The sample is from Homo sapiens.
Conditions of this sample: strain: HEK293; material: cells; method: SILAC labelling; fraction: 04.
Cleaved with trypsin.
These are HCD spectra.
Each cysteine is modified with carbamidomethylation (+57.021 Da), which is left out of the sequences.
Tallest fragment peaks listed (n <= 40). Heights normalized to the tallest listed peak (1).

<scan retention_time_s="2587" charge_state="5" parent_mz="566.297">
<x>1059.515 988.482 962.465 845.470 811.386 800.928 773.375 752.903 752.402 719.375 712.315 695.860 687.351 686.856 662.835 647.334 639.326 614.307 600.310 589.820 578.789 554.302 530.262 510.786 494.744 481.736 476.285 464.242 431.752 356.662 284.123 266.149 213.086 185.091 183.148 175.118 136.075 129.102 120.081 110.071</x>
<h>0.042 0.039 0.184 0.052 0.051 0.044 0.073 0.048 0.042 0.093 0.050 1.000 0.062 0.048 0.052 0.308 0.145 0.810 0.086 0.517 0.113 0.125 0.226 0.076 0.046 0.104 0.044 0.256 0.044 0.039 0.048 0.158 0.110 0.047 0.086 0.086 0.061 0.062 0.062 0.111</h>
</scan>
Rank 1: KRDFTNEAPPAPLPDASASPLSPHRR
Probability correct: 90%
Not ruled out: -
Modified residues: none
Formula: C123H195N39O38
From protein: Myosin phosphatase Rho-interacting protein (MPRIP, Q6WCQ1)
Taxon: Homo sapiens
Neutral mass: 2826.449 Da
Stretches of unproven order: K1-A8, A18-S19, P20-R25
Peak labels: 110.07 (immonium H), 120.08 (immonium F), 175.12 (y1), 185.09 (internal-SP), 213.09 (internal-PD), 266.15 (internal-APP), 284.12 (internal-PDA), 431.75 (y7²⁺), 464.24 (y13³⁺), 476.29 (internal-PPAPL), 481.74 (b8²⁺), 510.79 (y9²⁺), 530.26 (b9²⁺), 554.30 (y10²⁺), 578.79 (b10²⁺), 589.82 (y11²⁺), 614.31 (b11²⁺), 647.33 (y12²⁺), 662.84 (b12²⁺), 686.86 (y13-H2O²⁺), 687.35 (y13-NH3²⁺), 695.86 (y13²⁺), 719.38 (b13²⁺), 752.40 (y14²⁺), 752.90 (y14²⁺ M+1), 800.93 (y15²⁺), 845.47 (y7-NH3), 962.47 (b8), 1059.52 (b9)